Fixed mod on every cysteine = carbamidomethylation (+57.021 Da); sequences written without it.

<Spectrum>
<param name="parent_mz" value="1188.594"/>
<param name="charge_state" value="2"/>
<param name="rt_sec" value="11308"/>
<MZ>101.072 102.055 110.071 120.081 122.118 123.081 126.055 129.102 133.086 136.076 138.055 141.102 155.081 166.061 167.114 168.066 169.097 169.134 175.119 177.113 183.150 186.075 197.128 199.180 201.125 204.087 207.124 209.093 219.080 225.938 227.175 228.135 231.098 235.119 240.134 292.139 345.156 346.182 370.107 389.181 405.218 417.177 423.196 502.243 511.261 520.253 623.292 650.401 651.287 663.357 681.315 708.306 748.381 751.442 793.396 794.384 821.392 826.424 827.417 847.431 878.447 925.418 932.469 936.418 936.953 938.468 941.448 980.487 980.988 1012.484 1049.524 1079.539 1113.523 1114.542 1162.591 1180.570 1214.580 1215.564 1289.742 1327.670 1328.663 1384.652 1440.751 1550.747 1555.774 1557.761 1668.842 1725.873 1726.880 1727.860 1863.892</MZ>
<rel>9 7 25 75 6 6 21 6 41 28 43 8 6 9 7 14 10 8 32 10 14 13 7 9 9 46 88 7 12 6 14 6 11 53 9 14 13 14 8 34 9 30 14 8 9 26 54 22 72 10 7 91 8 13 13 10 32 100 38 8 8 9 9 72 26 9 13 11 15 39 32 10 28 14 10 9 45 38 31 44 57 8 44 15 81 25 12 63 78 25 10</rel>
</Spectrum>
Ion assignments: 175.119 (y1 +R), 346.182 (y3 +GN), 663.357 (y6 +FAV), 826.424 (y7 +Y), 941.448 (y8 +D), 1012.484 (y9 +A), 1113.523 (y10 +T), 1214.580 (y11 +T), 1327.670 (y12 +L), 1440.751 (y13 +I), 1555.774 (y14 +D), 1668.842 (y15 +I), 1725.873 (y16 +G), 980.487 (y18++ +PH), 417.177 (b4), 651.287 (b6 +PH), 708.306 (b7 +G), 821.392 (b8 +I), 936.418 (b9 +D), 1162.591 (b11 +IL), 1550.747 (b15), 389.181 (a4), 623.292 (a6), 793.396 (a8), 199.180 (int. IL-CO), 207.124 (int. PH-CO), 227.175 (int. IL), 228.135 (int. AVG), 235.119 (int. PH), 292.139 (int. PHG), 423.196 (int. HGID), 520.253 (int. PHGID), 101.072 (immonium Q), 110.071 (immonium H), 120.081 (immonium F), 136.076 (immonium Y), 980.988 (y18++ iso1), 1328.663 (y12 iso1), 1726.880 (y16 iso1)
Top candidate: [-17.0265]-QGTFPHGIDILTTADYFAVGNR (very strong, 99%)
Modifications: cyclisation to pyroglutamate on the N-terminus
Elemental formula: C108H158N28O33
Calculated monoisotopic mass: 2375.1546 Da
Taxon: Homo sapiens
Residues the ladder does not order: Q1-F4, P5-H6, F17-V19, G20-N21

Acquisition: Origin (species): Homo sapiens. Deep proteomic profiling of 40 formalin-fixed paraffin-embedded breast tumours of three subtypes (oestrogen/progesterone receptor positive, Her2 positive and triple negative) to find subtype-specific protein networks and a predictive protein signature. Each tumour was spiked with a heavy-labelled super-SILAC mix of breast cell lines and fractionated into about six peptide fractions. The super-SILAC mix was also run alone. Recorded for this sample: material: breast tumour tissue (FFPE) spiked with super-SILAC mix. Proteolysis was carried out with trypsin. Dissociation method: HCD.